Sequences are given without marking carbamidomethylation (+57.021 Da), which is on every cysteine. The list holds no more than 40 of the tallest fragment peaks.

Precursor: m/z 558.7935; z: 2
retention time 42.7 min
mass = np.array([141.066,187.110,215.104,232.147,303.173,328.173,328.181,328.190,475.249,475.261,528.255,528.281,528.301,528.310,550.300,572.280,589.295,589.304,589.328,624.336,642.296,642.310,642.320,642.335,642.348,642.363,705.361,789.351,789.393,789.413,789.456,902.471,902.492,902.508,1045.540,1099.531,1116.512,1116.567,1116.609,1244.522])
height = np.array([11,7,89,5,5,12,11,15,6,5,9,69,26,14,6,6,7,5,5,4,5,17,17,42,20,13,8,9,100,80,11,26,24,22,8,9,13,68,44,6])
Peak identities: 303.173 -> y3 | 528.281 -> y5 | 642.335 -> y6 | 789.393 -> y7 | 902.492 -> y8 | 215.104 -> b2 | 328.190 -> b3 | 475.261 -> b4 | 589.295 -> b5 | 572.280 -> b5-NH3 | 187.110 -> a2
Best candidate: [Dimethyl]-ADIFNPQAGR, probability 90%
PTMs: dimethylation on the N-terminus | Formula: C49H77N15O15 | Calculated mass: 1115.5724 Da | Explained intensity: 43% | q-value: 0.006 | Neutral mass: 1115.572 Da | Residues the ladder does not order: A1-D2, P6-Q7, A8-R10

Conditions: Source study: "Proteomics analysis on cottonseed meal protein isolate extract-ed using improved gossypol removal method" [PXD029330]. The sample material stems from Gossypium hirsutum. The study developed an alkaline extraction with an acidified ethanol gossypol-removal step to make a cottonseed meal protein isolate fit for human food. Label-free shotgun proteomics compared the isolate before and after gossypol removal, with three biological replicates each. Digestibility fractions from an in vitro pepsin and trypsin/chymotrypsin assay were also profiled. The digesting enzyme was trypsin. The peptides were measured on TripleTOF 6600.